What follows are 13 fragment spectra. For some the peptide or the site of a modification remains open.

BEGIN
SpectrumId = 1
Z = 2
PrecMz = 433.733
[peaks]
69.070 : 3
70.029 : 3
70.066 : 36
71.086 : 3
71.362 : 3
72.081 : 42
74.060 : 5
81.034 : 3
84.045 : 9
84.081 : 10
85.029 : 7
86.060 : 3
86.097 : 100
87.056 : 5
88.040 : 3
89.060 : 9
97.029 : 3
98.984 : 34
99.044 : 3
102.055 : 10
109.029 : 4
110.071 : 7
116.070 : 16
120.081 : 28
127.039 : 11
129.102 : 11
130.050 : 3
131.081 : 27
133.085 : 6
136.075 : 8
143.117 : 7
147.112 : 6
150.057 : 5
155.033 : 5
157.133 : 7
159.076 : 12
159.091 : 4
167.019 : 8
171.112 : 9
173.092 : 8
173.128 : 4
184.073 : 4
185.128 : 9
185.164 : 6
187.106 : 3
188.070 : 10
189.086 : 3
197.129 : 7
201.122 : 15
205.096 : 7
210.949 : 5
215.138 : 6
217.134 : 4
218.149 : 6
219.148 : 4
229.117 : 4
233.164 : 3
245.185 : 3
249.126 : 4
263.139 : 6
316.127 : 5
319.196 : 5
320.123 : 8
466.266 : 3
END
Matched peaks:
m/z 147.112: y1 +K
m/z 218.149: y2 +A
m/z 319.196: y3 +T
m/z 466.266: y4 +F
m/z 159.076: b2 +SA
m/z 129.102: y1-H2O
m/z 201.122: y2-NH3
m/z 131.081: a2
m/z 74.060: Imm-T
m/z 84.045: Imm-E-H2O
m/z 84.081: Imm-K-NH3
m/z 86.097: Imm-L/I
m/z 102.055: Imm-E
m/z 120.081: Imm-F
Assignment: SAELFTAK
Match probability: 55%
Not ruled out: nothing close

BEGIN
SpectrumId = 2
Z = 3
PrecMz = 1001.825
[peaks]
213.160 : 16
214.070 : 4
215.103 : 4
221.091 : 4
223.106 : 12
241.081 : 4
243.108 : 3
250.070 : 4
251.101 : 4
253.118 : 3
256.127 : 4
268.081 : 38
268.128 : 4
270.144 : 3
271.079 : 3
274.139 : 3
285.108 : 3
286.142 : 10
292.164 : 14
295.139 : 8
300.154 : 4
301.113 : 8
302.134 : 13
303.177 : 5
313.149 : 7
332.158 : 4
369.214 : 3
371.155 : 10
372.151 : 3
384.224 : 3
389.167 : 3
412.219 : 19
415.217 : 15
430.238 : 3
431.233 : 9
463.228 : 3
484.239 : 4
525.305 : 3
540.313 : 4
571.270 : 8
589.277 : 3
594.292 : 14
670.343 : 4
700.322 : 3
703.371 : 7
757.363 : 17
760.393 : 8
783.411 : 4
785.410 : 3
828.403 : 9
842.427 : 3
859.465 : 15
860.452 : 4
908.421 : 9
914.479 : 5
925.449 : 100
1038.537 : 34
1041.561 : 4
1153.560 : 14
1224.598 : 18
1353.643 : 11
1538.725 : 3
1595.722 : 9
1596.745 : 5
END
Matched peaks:
m/z 303.177: y2 +QR
m/z 431.233: y3 +Q
m/z 594.292: y4 +Y
m/z 757.363: y5 +Y
m/z 828.403: y6 +A
m/z 925.449: y7 +P
m/z 463.228: y7(2+)
m/z 1038.537: y8 +L
m/z 1153.560: y9 +D
m/z 1224.598: y10 +A
m/z 1353.643: y11 +E
m/z 1538.725: y13 +GQ
m/z 1595.722: y14 +G
m/z 760.393: b7
m/z 859.465: b8 +V
m/z 430.238: b8(2+)
m/z 908.421: y7-NH3
m/z 842.427: b8-NH3
m/z 1041.561: b10-H2O
m/z 292.164: a3
m/z 213.160: int. VI
m/z 221.091: int. YG
m/z 223.106: int. SY-CO
m/z 243.108: int. GGQ
m/z 251.101: int. SY
m/z 256.127: int. SVS-H2O
m/z 274.139: int. SVS
m/z 295.139: int. PTN-H2O
m/z 300.154: int. ADL
m/z 313.149: int. PTN
m/z 332.158: int. PAY
m/z 372.151: int. GGQE
m/z 412.219: int. PTNV
m/z 525.305: int. PTNVI
Assignment: GVYKPTNVISVSYGGQEADLPAYYQQR
Match probability: 99%
Not ruled out: nothing close

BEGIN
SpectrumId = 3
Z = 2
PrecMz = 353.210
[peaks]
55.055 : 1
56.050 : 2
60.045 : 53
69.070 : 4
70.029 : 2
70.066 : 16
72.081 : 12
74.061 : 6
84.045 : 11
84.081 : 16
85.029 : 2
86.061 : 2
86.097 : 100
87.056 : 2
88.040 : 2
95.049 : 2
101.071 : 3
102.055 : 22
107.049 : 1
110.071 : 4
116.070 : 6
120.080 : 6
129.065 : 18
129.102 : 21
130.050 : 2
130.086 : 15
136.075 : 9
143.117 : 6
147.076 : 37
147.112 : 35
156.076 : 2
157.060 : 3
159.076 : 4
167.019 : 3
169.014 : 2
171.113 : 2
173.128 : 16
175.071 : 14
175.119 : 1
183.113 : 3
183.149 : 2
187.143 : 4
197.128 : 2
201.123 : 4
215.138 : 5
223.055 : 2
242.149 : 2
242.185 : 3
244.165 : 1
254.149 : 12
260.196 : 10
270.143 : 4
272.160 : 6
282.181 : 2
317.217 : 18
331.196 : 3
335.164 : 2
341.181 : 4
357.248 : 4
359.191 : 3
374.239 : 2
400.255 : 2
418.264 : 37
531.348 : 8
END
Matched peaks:
m/z 147.112: y1 +K
m/z 260.196: y2 +L
m/z 317.217: y3 +G
m/z 418.264: y4 +T
m/z 531.348: y5 +I
m/z 175.071: b2 +SS
m/z 129.102: y1-H2O
m/z 130.086: y1-NH3
m/z 242.185: y2-H2O
m/z 400.255: y4-H2O
m/z 201.123: y4-NH3(2+)
m/z 157.060: b2-H2O
m/z 270.143: b3-H2O
m/z 60.045: a1
m/z 147.076: a2
m/z 143.117: int. GL-CO
m/z 159.076: int. TG
m/z 171.113: int. GL
m/z 187.143: int. IT-CO
m/z 197.128: int. IT-H2O
m/z 215.138: int. IT
m/z 254.149: int. ITG-H2O
m/z 272.160: int. ITG
m/z 359.191: int. SITG
m/z 74.061: Imm-T
m/z 84.081: Imm-K-NH3
m/z 86.097: Imm-L/I
Assignment: SSITGLK
Match probability: 99%
Not ruled out: nothing close

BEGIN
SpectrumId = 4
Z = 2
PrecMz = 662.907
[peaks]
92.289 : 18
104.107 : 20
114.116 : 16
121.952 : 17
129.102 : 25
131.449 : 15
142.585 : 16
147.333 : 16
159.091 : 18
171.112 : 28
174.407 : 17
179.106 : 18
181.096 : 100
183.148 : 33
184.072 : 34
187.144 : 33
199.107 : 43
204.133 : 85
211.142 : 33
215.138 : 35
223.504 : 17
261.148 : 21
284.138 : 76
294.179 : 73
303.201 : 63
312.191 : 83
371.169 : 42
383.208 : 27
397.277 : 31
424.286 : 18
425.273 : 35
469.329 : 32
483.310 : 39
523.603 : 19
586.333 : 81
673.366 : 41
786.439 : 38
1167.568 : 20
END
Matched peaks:
m/z 204.133: y2 +GK
m/z 303.201: y3 +V
m/z 586.333: y5 +PW
m/z 673.366: y6 +S
m/z 786.439: y7 +I
m/z 211.142: b2 +IP
m/z 312.191: b3 +T
m/z 425.273: b4 +L
m/z 129.102: y1-H2O
m/z 294.179: b3-H2O
m/z 183.148: a2
m/z 397.277: a4
m/z 171.112: int. PT-CO
m/z 181.096: int. PT-H2O
m/z 187.144: int. TL-CO
m/z 199.107: int. PT
m/z 215.138: int. TL
m/z 284.138: int. PW
m/z 371.169: int. SPW
m/z 383.208: int. PWV
m/z 159.091: Imm-W
Assignment: IPTLLISPWVGK isolated at M+1
Match probability: 99%
Not ruled out: nothing close

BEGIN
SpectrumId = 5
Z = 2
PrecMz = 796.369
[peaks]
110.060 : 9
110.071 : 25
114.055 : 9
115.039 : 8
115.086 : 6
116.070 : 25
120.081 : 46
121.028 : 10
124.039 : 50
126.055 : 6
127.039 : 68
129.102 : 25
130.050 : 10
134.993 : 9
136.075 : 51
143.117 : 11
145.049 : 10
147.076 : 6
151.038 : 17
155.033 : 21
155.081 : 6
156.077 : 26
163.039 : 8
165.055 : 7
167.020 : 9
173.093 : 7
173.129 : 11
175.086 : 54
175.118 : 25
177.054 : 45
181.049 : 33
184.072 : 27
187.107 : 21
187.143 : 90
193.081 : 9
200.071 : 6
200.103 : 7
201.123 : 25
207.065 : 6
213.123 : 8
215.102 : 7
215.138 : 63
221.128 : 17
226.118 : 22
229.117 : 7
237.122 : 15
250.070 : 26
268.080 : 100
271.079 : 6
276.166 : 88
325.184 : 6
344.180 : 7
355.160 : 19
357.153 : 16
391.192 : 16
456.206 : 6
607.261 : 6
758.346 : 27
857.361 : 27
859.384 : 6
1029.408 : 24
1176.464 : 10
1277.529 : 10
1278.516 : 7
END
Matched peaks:
m/z 175.118: y1 +R
m/z 276.166: y2 +T
m/z 391.192: y3 +D
m/z 607.261: y5 +TD
m/z 857.361: y7 +SY
m/z 1029.408: y9 +GD
m/z 1277.529: y11 +TF
m/z 215.138: b2 +TL
m/z 187.143: a2
m/z 120.081: Imm-F
m/z 136.075: Imm-Y
Assignment: TLVTFGDSYTDDTR isolated at M+1
Match probability: 99%
Not ruled out: nothing close

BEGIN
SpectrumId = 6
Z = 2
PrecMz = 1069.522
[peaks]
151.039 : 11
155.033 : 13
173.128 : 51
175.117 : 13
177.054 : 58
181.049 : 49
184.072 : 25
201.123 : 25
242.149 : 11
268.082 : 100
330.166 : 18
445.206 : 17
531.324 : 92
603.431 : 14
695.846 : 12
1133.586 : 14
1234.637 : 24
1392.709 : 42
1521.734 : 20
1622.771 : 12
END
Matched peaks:
m/z 175.117: y1 +R
m/z 531.324: y5
m/z 1133.586: y10
m/z 1234.637: y11 +T
m/z 1392.709: y13 +SA
m/z 1521.734: y14 +E
m/z 1622.771: y15 +T
m/z 201.123: b2 +TV
m/z 330.166: b3 +E
m/z 173.128: a2
Assignment: TVEWTESATTWSIDGTVVR
Match probability: 99%
Not ruled out: nothing close

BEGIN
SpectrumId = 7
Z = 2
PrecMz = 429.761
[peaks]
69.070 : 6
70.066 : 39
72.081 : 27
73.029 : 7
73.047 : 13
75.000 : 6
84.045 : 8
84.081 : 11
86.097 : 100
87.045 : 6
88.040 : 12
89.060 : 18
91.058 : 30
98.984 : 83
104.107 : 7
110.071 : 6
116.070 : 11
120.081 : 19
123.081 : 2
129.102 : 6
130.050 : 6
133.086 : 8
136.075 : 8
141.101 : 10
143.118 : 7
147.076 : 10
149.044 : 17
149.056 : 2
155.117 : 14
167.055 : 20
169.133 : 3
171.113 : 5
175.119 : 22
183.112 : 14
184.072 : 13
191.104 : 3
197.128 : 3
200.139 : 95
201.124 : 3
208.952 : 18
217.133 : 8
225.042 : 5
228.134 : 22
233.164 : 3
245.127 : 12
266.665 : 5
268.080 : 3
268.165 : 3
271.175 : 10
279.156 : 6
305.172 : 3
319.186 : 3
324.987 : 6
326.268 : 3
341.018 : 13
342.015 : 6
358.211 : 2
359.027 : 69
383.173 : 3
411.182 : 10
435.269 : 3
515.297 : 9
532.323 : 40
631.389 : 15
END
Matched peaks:
m/z 175.119: y1 +R
m/z 435.269: y3 +FI
m/z 532.323: y4 +P
m/z 266.665: y4(2+)
m/z 631.389: y5 +V
m/z 228.134: b2 +NI
m/z 271.175: y2-NH3
m/z 515.297: y4-NH3
m/z 200.139: a2
m/z 169.133: int. VP-CO
m/z 197.128: int. VP
m/z 217.133: int. PF-CO
m/z 245.127: int. PF
m/z 358.211: int. PFI
m/z 70.066: Imm-P
m/z 72.081: Imm-V
m/z 86.097: Imm-L/I
m/z 120.081: Imm-F
Assignment: NIVPFIR
Match probability: 90%
Not ruled out: nothing close

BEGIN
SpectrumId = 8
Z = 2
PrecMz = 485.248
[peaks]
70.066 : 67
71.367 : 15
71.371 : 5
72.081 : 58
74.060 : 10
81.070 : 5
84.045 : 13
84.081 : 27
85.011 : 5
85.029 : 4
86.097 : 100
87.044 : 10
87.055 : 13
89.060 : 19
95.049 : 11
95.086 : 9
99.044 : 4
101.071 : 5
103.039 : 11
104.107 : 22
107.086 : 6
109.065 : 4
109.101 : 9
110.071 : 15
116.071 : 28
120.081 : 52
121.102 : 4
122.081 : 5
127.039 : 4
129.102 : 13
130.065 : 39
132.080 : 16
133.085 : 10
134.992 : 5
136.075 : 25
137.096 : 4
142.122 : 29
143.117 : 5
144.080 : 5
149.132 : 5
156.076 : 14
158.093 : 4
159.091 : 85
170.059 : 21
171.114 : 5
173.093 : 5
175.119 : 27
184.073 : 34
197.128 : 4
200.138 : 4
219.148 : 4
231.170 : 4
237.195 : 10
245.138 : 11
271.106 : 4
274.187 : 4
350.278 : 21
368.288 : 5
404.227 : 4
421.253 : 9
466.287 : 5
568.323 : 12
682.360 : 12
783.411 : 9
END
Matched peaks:
m/z 175.119: y1 +R
m/z 274.187: y2 +V
m/z 421.253: y3 +F
m/z 568.323: y4 +F
m/z 682.360: y5 +N
m/z 783.411: y6 +T
m/z 158.093: y1-NH3
m/z 404.227: y3-NH3
m/z 72.081: Imm-V
m/z 74.060: Imm-T
m/z 87.055: Imm-N
m/z 120.081: Imm-F
m/z 159.091: Imm-W
Assignment: WTNFFVR
Match probability: 95%
Not ruled out: nothing close

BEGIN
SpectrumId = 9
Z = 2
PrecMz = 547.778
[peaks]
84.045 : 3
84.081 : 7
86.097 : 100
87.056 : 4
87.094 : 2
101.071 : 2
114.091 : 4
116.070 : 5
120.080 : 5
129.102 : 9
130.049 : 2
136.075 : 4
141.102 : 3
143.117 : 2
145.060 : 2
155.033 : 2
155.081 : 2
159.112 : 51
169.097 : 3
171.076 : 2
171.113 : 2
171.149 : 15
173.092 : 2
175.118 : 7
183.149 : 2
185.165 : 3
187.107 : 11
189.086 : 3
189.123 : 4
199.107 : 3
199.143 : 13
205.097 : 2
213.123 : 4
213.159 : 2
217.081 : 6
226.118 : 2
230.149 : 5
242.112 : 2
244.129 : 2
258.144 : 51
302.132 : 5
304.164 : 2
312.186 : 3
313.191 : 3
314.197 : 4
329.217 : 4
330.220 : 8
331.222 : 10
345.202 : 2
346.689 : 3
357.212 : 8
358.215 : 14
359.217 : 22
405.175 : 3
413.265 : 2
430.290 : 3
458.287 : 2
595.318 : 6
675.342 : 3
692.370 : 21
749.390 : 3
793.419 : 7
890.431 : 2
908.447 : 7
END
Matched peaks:
m/z 175.118: y1 +R
m/z 595.318: y5
m/z 692.370: y6 +P
m/z 346.689: y6(2+)
m/z 793.419: y7 +T
m/z 908.447: y8 +D
m/z 187.107: b2 +SV
m/z 302.132: b3 +D
m/z 675.342: y6-NH3
m/z 890.431: y8-H2O
m/z 169.097: b2-H2O
m/z 159.112: a2
m/z 145.060: int. GS
m/z 155.081: int. PG
m/z 171.113: int. TP-CO
m/z 189.086: int. DT-CO
m/z 199.107: int. TP
m/z 217.081: int. DT
m/z 242.112: int. PGS
m/z 405.175: int. PGSY
m/z 86.097: Imm-L/I
m/z 136.075: Imm-Y
Assignment: SVDTPGSYIR
Match probability: 99%
Not ruled out: nothing close

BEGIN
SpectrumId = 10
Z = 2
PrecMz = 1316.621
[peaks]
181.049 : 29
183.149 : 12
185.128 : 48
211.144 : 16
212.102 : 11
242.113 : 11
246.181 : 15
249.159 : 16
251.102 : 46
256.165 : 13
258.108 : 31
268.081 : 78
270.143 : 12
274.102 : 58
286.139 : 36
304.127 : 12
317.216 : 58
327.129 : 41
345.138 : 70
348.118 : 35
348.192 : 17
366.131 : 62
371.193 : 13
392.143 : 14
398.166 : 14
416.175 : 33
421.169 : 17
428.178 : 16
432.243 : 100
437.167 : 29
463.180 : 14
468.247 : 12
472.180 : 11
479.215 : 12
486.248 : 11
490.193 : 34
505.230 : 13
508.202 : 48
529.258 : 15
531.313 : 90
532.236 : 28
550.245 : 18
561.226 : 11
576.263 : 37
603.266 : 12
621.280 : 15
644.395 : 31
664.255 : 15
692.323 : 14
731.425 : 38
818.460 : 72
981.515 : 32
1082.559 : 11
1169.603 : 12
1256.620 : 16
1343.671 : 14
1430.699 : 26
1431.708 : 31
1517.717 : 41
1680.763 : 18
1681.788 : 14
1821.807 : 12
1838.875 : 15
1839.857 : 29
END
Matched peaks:
m/z 246.181: y2 +VK
m/z 317.216: y3 +A
m/z 432.243: y4 +D
m/z 531.313: y5 +V
m/z 644.395: y6 +I
m/z 731.425: y7 +S
m/z 818.460: y8 +S
m/z 981.515: y9 +Y
m/z 1082.559: y10 +T
m/z 1169.603: y11 +S
m/z 1256.620: y12 +S
m/z 1343.671: y13 +S
m/z 1430.699: y14 +S
m/z 1517.717: y15 +S
m/z 1838.875: y18 +GTY
m/z 185.128: b2 +AL
m/z 348.192: b3 +Y
m/z 550.245: b5 +SD
m/z 621.280: b6 +A
m/z 692.323: b7 +A
m/z 1821.807: y18-NH3
m/z 532.236: b5-H2O
m/z 603.266: b6-H2O
m/z 251.102: int. YS
m/z 258.108: int. DAA
m/z 274.102: int. SDA
m/z 286.139: int. VDA
m/z 345.138: int. SDAA
m/z 348.118: int. YSD-H2O
m/z 366.131: int. YSD
m/z 437.167: int. YSDA
m/z 479.215: int. LYSD
m/z 1431.708: y14+i
Assignment: ALYSDAATGTYSSSSSTYSSIVDAVK isolated at M+1
Match probability: 99%
Not ruled out: nothing close

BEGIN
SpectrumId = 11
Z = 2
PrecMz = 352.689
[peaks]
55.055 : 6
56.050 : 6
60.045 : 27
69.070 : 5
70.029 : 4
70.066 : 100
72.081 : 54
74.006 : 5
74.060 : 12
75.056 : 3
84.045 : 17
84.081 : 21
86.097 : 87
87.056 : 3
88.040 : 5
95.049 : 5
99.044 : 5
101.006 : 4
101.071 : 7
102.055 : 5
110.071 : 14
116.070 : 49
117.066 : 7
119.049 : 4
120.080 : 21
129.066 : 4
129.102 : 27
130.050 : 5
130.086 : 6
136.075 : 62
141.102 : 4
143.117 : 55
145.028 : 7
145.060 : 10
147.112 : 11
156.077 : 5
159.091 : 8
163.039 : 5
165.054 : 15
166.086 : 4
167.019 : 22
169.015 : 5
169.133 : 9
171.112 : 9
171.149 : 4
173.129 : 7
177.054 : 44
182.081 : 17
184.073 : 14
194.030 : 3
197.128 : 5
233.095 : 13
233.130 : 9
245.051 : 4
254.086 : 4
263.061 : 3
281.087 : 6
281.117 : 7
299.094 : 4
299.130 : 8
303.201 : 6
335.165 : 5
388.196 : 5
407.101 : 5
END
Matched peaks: nothing assigned
Assignment: no peptide assigned

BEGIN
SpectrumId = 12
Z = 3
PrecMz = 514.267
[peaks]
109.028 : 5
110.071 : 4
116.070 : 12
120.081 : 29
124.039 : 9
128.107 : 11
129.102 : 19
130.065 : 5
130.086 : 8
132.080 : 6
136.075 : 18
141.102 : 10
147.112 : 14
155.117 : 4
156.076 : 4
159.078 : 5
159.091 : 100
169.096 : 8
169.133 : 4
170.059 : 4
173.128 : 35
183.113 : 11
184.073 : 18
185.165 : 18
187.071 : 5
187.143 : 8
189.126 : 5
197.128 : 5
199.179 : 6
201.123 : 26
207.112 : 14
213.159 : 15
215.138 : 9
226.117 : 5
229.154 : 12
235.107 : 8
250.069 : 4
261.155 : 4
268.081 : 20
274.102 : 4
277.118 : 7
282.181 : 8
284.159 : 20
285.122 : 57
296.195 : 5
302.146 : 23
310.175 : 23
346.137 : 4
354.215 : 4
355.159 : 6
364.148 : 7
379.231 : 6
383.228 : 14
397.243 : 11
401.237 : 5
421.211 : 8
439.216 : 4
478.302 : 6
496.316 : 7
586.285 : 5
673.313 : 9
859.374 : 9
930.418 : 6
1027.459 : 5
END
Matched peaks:
m/z 147.112: y1 +K
m/z 310.175: y2 +Y
m/z 439.216: y3 +E
m/z 586.285: y4 +F
m/z 673.313: y5 +S
m/z 859.374: y7 +GE
m/z 930.418: y8 +A
m/z 1027.459: y9 +P
m/z 201.123: b2 +VT
m/z 401.237: b4 +VT
m/z 129.102: y1-H2O
m/z 130.086: y1-NH3
m/z 421.211: y3-H2O
m/z 183.113: b2-H2O
m/z 282.181: b3-H2O
m/z 383.228: b4-H2O
m/z 496.316: b5-H2O
m/z 173.128: a2
m/z 226.117: int. PAG
m/z 274.102: int. GES
m/z 346.137: int. ESF-H2O
m/z 355.159: int. PAGE
m/z 364.148: int. ESF
m/z 120.081: Imm-F
m/z 136.075: Imm-Y
Assignment: VTVTLPAGESFEYK
Match probability: 99%
Not ruled out: nothing close

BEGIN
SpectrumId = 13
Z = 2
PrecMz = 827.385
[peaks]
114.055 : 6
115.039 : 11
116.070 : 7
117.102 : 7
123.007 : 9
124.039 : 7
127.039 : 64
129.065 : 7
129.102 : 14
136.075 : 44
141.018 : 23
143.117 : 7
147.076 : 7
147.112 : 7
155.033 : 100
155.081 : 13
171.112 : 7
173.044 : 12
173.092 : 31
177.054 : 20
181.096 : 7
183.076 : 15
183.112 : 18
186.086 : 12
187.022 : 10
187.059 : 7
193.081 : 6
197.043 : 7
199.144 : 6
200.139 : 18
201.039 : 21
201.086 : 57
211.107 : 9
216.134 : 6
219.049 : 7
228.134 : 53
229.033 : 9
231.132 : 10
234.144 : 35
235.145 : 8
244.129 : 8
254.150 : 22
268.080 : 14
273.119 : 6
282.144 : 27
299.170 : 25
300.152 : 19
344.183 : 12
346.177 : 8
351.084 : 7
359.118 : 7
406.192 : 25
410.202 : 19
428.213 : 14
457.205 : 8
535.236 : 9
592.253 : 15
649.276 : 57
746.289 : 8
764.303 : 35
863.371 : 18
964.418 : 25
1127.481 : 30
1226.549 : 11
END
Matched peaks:
m/z 147.112: y1 +K
m/z 234.144: y2 +S
m/z 406.192: y4 +GD
m/z 535.236: y5 +E
m/z 592.253: y6 +G
m/z 649.276: y7 +G
m/z 764.303: y8 +D
m/z 863.371: y9 +V
m/z 964.418: y10 +T
m/z 1127.481: y11 +Y
m/z 1226.549: y12 +V
m/z 201.086: b2 +EA
m/z 300.152: b3 +V
m/z 428.213: b4 +Q
m/z 129.102: y1-H2O
m/z 216.134: y2-H2O
m/z 746.289: y8-H2O
m/z 183.076: b2-H2O
m/z 282.144: b3-H2O
m/z 410.202: b4-H2O
m/z 173.092: a2
m/z 143.117: int. AV-CO
m/z 171.112: int. AV
m/z 200.139: int. VQ-CO
m/z 228.134: int. VQ
m/z 299.170: int. AVQ
m/z 359.118: int. DGGE
m/z 136.075: Imm-Y
Assignment: EAVQVYTVDGGEGDSK
Match probability: 99%
Not ruled out: nothing close

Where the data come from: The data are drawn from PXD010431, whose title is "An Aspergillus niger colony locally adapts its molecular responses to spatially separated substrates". Source species: Aspergillus niger. The sample: extract: tryptic peptides. Digestion: trypsin. The mass spectrometer used for acquisition was Q Exactive.